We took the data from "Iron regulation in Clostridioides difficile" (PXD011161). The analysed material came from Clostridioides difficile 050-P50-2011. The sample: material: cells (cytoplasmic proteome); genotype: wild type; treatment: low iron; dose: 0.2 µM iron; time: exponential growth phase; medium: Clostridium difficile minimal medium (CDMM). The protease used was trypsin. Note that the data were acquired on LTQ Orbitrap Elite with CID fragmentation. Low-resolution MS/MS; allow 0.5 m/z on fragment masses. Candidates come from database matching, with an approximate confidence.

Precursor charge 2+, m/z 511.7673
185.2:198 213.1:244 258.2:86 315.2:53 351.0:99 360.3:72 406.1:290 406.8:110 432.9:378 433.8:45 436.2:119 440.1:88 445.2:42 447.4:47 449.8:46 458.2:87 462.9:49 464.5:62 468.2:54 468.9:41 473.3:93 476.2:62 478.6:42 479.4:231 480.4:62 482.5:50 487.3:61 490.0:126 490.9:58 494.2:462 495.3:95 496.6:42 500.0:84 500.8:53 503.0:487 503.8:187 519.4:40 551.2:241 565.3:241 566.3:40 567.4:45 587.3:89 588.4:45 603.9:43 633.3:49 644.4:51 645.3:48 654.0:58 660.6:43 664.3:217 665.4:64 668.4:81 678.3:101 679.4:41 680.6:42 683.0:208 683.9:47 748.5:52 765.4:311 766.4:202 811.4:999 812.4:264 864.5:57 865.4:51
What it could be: {"SAVSLENFR": 0.99}
PTMs: none | Chemical formula: C44H71N13O15 | Calculated monoisotopic mass: 1021.5193 Da | Precursor mass error: +0.8 ppm | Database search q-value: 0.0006 | Neutral mass: 1021.520 Da | Order not shown by the fragments: N7-R9
Peaks accounted for: 503.0: parent-H2O++, 432.9: y7++, 765.4: y6, 565.3: y4, 436.2: y3, 678.3: y5, 587.3: b6, 440.1: b5-H2O, 458.2: b5, 258.2: b3, 864.5: y7, 468.2: y8++, 588.4: b6 M+1, 679.4: y5 M+1, 566.3: y4 M+1